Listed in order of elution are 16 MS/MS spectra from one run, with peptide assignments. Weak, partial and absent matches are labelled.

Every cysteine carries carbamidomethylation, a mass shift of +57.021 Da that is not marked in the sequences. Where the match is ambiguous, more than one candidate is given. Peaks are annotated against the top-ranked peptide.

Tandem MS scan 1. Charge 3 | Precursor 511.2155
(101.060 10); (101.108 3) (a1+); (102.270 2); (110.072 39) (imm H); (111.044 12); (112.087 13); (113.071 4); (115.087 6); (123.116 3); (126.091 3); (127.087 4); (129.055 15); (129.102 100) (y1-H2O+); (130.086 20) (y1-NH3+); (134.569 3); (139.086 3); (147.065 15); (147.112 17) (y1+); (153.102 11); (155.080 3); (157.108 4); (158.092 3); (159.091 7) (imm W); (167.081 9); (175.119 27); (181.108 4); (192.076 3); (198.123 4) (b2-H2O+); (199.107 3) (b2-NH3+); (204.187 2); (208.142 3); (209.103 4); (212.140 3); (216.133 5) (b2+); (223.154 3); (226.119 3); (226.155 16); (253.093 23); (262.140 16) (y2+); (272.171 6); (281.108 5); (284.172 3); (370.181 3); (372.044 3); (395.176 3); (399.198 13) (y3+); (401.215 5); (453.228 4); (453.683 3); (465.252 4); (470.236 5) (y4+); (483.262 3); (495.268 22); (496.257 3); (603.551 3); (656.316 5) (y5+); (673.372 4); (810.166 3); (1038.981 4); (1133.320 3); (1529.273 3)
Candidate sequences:
  KSS(ph)TS(ph)PKWAHDK - tentative, 50%
  KSST(ph)S(ph)PKWAHDK - tentative, 40%
  KSS(ph)T(ph)SPKWAHDK - doubtful, 5%
Positional isomers that this scan does not fully resolve.

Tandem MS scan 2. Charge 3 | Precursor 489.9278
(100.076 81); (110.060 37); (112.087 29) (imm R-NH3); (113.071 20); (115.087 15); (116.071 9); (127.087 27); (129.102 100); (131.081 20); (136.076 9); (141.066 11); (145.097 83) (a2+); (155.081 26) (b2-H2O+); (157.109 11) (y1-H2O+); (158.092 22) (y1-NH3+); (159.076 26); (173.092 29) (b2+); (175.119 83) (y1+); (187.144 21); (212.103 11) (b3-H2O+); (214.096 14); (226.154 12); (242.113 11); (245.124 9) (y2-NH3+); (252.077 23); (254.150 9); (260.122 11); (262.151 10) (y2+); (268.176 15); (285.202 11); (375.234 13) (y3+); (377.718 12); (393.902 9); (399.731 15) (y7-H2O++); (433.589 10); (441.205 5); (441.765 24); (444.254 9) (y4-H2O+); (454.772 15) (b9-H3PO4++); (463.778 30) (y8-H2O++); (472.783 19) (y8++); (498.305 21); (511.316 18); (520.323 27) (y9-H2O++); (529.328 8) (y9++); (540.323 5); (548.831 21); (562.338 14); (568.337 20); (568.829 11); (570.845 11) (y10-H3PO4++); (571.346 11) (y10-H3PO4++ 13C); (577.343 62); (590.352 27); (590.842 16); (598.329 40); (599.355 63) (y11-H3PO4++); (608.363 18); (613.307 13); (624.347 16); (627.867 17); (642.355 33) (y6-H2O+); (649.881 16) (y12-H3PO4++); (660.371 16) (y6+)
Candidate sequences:
  ATGT(ph)LKRPTSLSR - leaning, 70%
  ATGTLKRPT(ph)SLSR - doubtful, 25%
Positional isomers that this scan does not fully resolve.

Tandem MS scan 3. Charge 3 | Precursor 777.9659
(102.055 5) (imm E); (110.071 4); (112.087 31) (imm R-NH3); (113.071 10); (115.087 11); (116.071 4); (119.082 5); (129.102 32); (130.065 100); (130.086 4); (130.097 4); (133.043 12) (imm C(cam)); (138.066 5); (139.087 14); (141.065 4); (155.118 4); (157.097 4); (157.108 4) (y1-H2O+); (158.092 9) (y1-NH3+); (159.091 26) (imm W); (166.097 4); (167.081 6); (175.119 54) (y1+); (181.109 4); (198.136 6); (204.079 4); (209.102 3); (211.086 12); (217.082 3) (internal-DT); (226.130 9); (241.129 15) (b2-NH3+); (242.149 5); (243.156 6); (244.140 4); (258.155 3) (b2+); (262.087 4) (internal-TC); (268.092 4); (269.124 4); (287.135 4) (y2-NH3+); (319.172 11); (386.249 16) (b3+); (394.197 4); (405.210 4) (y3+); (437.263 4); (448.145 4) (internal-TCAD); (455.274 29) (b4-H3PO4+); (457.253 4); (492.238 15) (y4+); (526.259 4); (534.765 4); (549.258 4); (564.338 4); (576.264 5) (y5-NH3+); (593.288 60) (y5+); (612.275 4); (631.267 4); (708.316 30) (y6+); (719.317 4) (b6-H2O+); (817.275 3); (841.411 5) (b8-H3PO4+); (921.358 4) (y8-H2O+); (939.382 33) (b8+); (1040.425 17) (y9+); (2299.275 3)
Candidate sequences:
  TRKS(ph)PSSDS(ph)WTCADTSTER - leaning, 70%
  TRKS(ph)PS(ph)SDSWTCADTSTER - doubtful, 5%
Positional isomers that this scan does not fully resolve.

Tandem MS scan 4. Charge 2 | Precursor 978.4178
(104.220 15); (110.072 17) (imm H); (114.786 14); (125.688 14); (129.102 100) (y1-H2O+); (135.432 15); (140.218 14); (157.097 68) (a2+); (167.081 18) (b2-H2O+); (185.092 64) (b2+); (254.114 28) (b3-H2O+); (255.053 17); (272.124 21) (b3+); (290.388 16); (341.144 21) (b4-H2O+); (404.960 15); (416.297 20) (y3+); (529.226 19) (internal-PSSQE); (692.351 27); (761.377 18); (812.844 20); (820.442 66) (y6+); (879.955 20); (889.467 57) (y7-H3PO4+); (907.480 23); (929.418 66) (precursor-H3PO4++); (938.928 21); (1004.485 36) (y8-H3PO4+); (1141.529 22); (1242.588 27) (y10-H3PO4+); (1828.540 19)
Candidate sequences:
  SPSSQETHDS(ph)PFCLRK - fairly confident, 85%

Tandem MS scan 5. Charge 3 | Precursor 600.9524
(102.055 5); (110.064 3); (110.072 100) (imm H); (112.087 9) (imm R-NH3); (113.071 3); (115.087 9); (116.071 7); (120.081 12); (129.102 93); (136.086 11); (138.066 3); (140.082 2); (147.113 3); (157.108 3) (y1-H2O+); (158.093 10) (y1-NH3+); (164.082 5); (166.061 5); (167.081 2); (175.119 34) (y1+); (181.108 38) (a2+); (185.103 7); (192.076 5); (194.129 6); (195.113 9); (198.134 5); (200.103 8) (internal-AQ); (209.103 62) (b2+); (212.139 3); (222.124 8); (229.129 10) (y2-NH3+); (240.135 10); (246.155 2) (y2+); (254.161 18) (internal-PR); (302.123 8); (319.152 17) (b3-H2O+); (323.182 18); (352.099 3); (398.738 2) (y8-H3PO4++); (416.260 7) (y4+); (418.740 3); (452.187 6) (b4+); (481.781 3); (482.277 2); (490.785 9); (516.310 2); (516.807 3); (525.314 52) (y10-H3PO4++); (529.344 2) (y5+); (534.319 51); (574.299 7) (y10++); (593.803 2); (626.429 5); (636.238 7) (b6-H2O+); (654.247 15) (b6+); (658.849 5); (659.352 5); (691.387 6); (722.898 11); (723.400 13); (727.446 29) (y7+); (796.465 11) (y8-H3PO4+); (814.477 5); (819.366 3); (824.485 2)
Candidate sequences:
  HAQDSDPRS(ph)PTLGIAR - confident, 98%

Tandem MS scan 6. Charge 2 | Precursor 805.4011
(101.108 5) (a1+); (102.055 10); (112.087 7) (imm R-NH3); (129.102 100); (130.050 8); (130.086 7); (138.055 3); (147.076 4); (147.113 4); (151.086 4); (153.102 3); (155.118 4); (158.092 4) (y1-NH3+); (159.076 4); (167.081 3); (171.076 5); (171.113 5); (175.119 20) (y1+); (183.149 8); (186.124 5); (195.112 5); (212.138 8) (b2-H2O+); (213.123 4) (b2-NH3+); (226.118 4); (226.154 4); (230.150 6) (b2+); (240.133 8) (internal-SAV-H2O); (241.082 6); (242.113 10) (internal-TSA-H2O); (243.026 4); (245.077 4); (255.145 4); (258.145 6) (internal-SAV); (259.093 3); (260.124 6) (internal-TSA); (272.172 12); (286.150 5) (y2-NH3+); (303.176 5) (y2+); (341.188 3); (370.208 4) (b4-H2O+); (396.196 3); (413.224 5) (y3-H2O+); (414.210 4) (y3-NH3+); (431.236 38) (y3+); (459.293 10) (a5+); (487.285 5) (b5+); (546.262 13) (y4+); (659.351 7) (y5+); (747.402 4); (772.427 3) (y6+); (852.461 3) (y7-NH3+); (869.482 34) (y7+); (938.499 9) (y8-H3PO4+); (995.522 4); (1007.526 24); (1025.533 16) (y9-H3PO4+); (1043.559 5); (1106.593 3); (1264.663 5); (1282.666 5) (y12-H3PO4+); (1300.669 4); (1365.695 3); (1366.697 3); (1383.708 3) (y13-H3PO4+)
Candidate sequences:
  KTSAVSS(ph)PLLDQQR - fairly confident, 90%
  KTSAVS(ph)SPLLDQQR - doubtful, 10%
Positional isomers that this scan does not fully resolve.

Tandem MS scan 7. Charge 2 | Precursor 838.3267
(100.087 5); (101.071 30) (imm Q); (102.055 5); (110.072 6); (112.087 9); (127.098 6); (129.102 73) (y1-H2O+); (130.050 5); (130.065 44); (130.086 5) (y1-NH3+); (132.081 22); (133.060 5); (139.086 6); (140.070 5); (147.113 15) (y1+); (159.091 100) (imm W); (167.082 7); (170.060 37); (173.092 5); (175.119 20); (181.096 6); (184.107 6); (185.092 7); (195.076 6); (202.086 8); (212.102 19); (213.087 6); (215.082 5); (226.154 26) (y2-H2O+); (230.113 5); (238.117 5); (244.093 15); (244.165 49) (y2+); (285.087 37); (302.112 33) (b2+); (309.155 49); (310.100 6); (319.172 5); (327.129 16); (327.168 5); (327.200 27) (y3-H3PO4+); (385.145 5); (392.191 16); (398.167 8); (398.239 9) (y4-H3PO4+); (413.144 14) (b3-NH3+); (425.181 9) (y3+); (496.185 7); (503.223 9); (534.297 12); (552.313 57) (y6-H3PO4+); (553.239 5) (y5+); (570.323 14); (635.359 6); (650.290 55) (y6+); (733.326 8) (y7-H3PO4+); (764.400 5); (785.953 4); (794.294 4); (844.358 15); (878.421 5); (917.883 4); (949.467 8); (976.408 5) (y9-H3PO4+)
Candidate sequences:
  WDQTADQT(ph)PGAT(ph)PK - fairly confident, 90%
  WDQT(ph)ADQTPGAT(ph)PK - doubtful, 5%
Positional isomers that this scan does not fully resolve.

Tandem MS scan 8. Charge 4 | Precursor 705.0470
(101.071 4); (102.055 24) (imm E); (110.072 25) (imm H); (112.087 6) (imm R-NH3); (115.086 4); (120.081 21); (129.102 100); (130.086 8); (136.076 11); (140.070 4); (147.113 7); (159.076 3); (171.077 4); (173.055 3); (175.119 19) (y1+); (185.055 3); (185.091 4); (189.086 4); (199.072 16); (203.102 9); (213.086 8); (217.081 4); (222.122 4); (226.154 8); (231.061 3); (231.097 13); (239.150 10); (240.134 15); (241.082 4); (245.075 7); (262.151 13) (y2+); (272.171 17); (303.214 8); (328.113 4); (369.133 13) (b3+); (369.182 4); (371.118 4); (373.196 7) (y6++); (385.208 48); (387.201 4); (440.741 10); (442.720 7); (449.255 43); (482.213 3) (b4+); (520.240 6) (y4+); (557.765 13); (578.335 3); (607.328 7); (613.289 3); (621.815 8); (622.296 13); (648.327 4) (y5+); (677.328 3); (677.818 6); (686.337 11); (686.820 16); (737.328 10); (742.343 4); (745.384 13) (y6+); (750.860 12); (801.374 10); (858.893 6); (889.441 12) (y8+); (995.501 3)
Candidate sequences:
  CAHLCMDS(ph)VKTSDDEVGSPKEESR - tentative, 40%
  CAHLCMDSVKTS(ph)DDEVGSPKEESR - doubtful, 25%
  CAHLCMDSVKT(ph)SDDEVGSPKEESR - doubtful, 15%
Positional isomers that this scan does not fully resolve.

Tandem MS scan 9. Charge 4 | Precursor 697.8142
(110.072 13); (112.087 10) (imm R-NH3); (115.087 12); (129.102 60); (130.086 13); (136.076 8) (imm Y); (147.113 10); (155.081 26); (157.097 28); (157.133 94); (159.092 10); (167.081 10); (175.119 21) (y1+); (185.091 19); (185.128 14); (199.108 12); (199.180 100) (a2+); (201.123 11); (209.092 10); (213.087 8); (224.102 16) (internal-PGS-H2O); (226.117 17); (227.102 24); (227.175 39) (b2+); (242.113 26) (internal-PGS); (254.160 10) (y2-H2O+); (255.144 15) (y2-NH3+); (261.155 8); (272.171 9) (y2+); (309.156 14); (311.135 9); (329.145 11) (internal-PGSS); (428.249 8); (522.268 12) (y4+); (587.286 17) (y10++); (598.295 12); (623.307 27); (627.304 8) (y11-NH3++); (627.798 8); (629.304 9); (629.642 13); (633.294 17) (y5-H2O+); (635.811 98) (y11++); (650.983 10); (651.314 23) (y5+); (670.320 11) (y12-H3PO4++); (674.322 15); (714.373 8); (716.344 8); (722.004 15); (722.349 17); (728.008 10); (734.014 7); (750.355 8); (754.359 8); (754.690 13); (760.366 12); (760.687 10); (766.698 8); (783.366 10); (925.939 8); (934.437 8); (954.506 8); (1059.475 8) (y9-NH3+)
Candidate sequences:
  IIS(ph)PGSSTPSSTRS(ph)PPPGRDESYPR - doubtful, 25%
  IISPGSST(ph)PSSTRS(ph)PPPGRDESYPR - doubtful, 20%
  IISPGS(ph)STPSSTRS(ph)PPPGRDESYPR - doubtful, 10%
  IISPGSS(ph)TPSSTRS(ph)PPPGRDESYPR - doubtful, 10%
Positional isomers that this scan does not fully resolve.

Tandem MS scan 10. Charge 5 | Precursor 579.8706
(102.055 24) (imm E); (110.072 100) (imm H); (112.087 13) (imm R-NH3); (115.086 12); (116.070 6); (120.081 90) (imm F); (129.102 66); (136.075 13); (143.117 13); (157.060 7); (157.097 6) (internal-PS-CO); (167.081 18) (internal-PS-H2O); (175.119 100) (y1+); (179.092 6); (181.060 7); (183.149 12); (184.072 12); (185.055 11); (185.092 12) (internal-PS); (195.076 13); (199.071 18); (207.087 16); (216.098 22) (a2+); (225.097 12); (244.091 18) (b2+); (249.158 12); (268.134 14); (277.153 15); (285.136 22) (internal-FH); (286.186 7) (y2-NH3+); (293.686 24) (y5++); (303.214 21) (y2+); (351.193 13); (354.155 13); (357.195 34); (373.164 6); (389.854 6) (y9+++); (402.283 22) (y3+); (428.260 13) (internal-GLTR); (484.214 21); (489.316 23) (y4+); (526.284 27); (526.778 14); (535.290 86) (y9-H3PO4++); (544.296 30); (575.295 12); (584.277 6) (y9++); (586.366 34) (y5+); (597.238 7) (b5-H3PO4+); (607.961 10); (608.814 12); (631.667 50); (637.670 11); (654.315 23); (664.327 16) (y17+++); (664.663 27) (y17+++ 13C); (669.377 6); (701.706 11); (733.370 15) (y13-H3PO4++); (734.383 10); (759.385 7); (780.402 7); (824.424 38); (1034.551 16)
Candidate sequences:
  NEFHS(ph)PIGLTRPSPDERES(ph)PSVKR - leaning, 75%
  NEFHS(ph)PIGLTRPS(ph)PDERESPSVKR - doubtful, 10%
Positional isomers that this scan does not fully resolve.

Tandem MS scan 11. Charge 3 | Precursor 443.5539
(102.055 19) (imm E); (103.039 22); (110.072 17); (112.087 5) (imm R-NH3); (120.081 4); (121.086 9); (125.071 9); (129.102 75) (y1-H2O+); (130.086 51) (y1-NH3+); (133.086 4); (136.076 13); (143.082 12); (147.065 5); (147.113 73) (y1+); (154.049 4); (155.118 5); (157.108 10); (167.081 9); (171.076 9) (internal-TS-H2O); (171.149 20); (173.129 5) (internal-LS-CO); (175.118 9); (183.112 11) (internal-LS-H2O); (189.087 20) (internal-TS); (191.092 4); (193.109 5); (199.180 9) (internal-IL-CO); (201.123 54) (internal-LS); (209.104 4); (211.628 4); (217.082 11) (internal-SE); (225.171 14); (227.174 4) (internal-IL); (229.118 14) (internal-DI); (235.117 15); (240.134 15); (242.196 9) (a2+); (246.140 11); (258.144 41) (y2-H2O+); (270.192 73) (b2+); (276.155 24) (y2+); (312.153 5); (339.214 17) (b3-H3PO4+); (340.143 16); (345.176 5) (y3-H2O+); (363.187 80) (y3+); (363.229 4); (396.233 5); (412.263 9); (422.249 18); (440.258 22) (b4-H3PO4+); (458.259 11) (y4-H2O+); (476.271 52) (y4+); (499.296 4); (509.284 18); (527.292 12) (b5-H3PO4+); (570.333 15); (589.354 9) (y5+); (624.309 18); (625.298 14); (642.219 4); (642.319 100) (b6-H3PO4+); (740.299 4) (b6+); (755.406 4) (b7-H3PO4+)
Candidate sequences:
  RIS(ph)TSDILSEK - leaning, 65%
  RISTS(ph)DILSEK - doubtful, 20%
  RIST(ph)SDILSEK - doubtful, 15%
Positional isomers that this scan does not fully resolve.

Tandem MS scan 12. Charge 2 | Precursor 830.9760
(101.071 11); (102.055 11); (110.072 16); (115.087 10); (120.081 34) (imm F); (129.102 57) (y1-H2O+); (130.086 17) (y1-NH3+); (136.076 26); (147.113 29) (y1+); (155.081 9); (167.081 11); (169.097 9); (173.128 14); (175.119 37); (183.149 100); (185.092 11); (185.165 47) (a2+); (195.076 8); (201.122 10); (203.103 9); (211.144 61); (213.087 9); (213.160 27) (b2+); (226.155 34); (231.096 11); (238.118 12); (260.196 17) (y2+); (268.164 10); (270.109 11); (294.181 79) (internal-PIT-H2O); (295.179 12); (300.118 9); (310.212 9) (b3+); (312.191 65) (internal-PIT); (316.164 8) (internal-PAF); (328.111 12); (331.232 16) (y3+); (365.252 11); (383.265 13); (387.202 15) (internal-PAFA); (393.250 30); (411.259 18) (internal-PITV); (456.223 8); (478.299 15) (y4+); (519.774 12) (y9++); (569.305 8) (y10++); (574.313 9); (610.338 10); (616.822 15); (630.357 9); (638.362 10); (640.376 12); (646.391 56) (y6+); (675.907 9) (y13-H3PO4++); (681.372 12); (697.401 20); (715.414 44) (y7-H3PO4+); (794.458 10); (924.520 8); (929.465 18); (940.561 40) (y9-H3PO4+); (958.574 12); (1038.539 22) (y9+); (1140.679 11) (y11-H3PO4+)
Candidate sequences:
  VLPITVPKS(ph)PAFALK - confident, 99%

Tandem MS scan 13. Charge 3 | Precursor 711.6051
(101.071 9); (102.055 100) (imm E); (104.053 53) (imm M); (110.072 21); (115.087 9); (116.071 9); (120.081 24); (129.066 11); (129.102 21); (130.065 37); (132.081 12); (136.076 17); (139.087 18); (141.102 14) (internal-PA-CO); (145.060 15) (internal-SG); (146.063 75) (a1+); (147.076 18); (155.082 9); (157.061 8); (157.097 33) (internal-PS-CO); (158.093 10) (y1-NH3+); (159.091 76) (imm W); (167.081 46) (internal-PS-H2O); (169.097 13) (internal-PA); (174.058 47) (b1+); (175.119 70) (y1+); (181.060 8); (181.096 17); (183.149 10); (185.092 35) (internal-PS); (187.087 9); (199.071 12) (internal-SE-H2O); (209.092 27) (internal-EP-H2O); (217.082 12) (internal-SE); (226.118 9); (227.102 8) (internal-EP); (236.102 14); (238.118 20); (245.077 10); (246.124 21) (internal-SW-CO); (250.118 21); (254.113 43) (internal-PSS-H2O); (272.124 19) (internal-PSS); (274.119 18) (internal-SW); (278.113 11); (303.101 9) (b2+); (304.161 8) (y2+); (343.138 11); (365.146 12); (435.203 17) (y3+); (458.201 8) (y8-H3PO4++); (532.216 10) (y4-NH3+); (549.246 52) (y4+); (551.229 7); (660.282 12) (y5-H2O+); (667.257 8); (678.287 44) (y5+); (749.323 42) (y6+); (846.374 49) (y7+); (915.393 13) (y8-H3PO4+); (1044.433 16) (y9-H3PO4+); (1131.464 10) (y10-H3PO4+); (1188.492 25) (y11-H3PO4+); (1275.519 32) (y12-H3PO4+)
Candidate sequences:
  (ac)-MEPSSWSGSES(ph)PAENMER - confident, 98%

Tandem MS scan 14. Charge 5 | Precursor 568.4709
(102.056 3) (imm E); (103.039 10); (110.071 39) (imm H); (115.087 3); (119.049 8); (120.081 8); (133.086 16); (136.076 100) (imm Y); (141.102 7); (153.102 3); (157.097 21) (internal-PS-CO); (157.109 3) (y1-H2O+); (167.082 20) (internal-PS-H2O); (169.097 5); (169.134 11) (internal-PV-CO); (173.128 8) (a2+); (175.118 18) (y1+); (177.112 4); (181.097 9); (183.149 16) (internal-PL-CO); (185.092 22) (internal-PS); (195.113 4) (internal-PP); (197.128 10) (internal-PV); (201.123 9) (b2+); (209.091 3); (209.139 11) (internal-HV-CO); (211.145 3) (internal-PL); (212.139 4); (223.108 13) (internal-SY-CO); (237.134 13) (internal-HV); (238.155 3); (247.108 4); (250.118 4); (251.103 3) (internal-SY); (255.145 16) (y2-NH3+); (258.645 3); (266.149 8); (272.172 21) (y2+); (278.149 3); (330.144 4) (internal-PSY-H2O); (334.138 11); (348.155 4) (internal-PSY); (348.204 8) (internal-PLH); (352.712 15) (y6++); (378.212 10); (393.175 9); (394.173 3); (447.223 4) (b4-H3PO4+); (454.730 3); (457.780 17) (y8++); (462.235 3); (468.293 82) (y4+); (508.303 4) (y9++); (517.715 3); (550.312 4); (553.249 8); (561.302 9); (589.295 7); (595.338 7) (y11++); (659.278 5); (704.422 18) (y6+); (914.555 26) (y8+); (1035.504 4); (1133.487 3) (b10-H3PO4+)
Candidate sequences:
  ISYT(ph)PPES(ph)PVPSYASSTPLHVPVPR - leaning, 75%

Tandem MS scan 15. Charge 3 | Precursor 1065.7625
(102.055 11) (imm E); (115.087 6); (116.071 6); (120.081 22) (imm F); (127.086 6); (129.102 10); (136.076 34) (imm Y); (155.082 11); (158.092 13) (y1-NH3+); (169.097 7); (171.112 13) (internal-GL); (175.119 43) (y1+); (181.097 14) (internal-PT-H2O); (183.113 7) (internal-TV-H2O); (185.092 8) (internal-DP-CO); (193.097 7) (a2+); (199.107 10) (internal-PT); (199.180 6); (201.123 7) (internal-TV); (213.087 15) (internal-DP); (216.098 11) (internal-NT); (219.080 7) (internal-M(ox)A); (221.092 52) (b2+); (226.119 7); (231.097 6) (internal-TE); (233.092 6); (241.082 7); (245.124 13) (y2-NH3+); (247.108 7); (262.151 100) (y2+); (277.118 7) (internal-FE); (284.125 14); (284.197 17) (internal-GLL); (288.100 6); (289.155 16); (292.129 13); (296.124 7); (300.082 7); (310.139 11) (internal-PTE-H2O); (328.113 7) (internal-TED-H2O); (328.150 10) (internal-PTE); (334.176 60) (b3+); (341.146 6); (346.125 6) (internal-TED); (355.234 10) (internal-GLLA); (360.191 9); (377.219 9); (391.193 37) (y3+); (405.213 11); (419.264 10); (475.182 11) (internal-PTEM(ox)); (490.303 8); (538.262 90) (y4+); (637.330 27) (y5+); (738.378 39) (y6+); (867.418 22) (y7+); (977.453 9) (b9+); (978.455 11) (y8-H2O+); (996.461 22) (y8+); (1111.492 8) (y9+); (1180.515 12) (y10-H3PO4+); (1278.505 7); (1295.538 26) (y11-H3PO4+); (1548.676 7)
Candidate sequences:
  YGLLANTEDPTEM(ox)AS(ph)LDS(ph)DEETVFESR - leaning, 80%
  YGLLANTEDPT(ph)EM(ox)ASLDS(ph)DEETVFESR - doubtful, 15%
Positional isomers that this scan does not fully resolve.

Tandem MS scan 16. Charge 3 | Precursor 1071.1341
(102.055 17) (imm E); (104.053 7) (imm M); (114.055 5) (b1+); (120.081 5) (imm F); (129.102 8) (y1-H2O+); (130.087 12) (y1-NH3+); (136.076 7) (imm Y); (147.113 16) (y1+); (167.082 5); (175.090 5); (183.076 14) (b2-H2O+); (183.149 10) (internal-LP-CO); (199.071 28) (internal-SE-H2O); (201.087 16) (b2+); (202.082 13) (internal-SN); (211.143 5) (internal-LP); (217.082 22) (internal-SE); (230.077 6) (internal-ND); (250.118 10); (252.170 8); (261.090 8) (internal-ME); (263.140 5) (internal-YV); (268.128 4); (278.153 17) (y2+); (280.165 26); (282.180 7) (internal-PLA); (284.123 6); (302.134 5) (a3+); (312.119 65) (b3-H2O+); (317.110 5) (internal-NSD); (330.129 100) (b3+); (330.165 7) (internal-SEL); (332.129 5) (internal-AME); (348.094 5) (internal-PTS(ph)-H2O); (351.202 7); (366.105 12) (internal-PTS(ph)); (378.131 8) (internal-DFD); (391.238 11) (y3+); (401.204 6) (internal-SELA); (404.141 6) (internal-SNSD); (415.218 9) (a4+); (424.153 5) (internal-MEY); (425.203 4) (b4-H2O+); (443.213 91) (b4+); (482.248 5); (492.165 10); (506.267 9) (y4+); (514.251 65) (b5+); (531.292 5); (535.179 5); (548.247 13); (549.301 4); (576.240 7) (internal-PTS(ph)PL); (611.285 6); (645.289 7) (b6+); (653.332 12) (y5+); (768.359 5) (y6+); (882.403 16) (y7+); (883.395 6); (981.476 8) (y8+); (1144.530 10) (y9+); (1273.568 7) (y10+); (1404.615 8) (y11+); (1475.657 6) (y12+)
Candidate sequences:
  (ac)-ASELAMSNSDLPTS(ph)PLAMEYVNDFDLMK - leaning, 65%
  (ac)-ASELAMSNS(ph)DLPTSPLAMEYVNDFDLMK - doubtful, 15%
  (ac)-ASELAMSNSDLPT(ph)SPLAMEYVNDFDLMK - doubtful, 10%
  (ac)-ASELAMS(ph)NSDLPTSPLAMEYVNDFDLMK - doubtful, 10%
Positional isomers that this scan does not fully resolve.

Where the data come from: Taxon: Homo sapiens. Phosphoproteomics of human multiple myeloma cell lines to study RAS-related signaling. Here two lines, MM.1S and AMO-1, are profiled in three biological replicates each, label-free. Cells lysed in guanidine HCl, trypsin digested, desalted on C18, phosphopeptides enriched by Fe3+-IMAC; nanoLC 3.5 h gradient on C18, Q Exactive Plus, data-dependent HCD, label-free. Experimental condition: health: multiple myeloma; strain: MM.1S; extract: phosphopeptide enrichment (Fe3+-IMAC). Protease for the digest: trypsin. These are HCD spectra acquired on Q Exactive Plus.